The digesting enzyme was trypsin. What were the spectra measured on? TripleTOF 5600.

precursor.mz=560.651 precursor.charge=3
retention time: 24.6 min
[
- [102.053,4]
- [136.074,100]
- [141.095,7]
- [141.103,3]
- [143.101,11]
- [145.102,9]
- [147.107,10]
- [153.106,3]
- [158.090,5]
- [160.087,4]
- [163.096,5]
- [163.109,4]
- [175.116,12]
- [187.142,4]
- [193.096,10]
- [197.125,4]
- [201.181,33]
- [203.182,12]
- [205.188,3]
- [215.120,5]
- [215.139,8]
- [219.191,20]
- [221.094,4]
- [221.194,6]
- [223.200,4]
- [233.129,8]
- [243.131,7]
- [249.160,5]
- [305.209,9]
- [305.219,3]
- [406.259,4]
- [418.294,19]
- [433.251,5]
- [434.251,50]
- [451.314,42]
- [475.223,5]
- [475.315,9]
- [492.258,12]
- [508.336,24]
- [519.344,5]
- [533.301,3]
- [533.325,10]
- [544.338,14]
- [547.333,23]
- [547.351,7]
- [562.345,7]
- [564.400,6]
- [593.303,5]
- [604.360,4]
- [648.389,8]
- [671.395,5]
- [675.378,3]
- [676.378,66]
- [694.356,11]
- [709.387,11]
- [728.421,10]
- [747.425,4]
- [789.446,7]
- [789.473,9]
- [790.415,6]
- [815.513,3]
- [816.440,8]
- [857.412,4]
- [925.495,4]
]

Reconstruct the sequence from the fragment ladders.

Precursor m/z = 560.651, charge = 3+, neutral mass = 1678.931 Da.

From a start of water plus a proton (19.018), the y ions read from the C-terminal end:
y1 451.314: +432.296 = K(+304.21)
y2 508.336: +57.022 = G
y3 671.395: +163.059 = Y
y4 728.421: +57.026 = G
Beyond the last y ion, up to the whole peptide (MH+): 951.52 = unidentified residues

b ladder, starting at 1.007 for a proton, read from the N-terminus:
b1 434.251: +433.244 = E with the terminal +304.21
b2 547.333: +113.082 = L/I
b3 676.378: +129.045 = E
b4 789.473: +113.095 = L/I

Between the cleavages of b 789.473 and y 728.421, by the precursor mass: 163.05 = Y

The spectrum is assigned to (+304.21)-EIEIYGYGK(+304.21), calculated mass 1678.939 Da. The mass differences alone cannot distinguish L from I.

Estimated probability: 0.99
What each peak is: [(102.053, "imm. E"), (136.074, "imm. Y"), (215.139, "internal-IE-CO"), (243.131, "internal-IE"), (305.209, "whole tag"), (406.259, "a1"), (434.251, "b1"), (451.314, "y1"), (508.336, "y2"), (519.344, "a2"), (547.333, "b2"), (648.389, "a3"), (671.395, "y3"), (676.378, "b3"), (728.421, "y4"), (789.473, "b4")]